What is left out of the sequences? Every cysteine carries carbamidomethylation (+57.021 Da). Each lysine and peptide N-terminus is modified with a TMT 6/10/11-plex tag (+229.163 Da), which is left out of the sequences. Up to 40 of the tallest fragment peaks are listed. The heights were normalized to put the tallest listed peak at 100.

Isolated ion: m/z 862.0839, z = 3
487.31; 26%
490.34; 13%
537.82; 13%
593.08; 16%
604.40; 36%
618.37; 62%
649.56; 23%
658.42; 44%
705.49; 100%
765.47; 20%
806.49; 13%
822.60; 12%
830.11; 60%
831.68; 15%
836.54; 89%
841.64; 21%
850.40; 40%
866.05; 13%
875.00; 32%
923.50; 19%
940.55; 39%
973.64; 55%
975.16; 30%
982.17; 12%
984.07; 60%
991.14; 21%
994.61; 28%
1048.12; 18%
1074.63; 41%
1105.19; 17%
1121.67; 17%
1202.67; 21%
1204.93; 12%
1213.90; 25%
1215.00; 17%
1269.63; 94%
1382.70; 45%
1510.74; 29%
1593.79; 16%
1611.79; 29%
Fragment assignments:
490.34  y2
604.40  y3
705.49  y4
836.54  y5
973.64  y6
487.31  y6^2
1074.63  y7
537.82  y7^2
1202.67  y8
658.42  y9^2
831.68  y12^2
984.07  y15^2
1121.67  y17^2
618.37  b3
765.47  b4
923.50  b6
994.61  b7
1269.63  b9
1382.70  b10
1510.74  b11
1611.79  b12
806.49  b12^2
875.00  b13^2
940.55  b14^2
991.14  b15^2
1048.12  b16^2
1105.19  b17^2
649.56  y9-H2O^2
975.16  y15-H2O^2
1593.79  b12-H2O
866.05  b13-H2O^2
982.17  b15-H2O^2
822.60  b5 or y12-H2O^2
Likeliest peptide: ICDFGTACDIQTHMTNNK
Posterior probability: 0.99
Modifications: only the fixed ones | Theoretical neutral mass: 2583.2286 Da | Error: +0.5 ppm | Share of listed intensity explained: 85% | Cleavages seen: 14 of 17 | Neutral mass: 2583.230 Da | Order not fixed by the main ion series: C2-D3, G5-T6, C8-D9

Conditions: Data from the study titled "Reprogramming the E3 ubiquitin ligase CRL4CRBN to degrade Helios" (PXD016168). The sample was sourced from Homo sapiens. Sample conditions: run type: fraction series; strain: Jurkat; material: cells; health: T-cell acute lymphoblastic leukemia cell line; time: 4 hours; tmt channels: vehicle (DMSO) x3, ALV1 1 µM, ALV2 1 µM; fraction: 13. The digest was prepared with trypsin. Recorded with CID fragmentation (instrument: Orbitrap Fusion Lumos). Fragment tolerance: 0.5 m/z.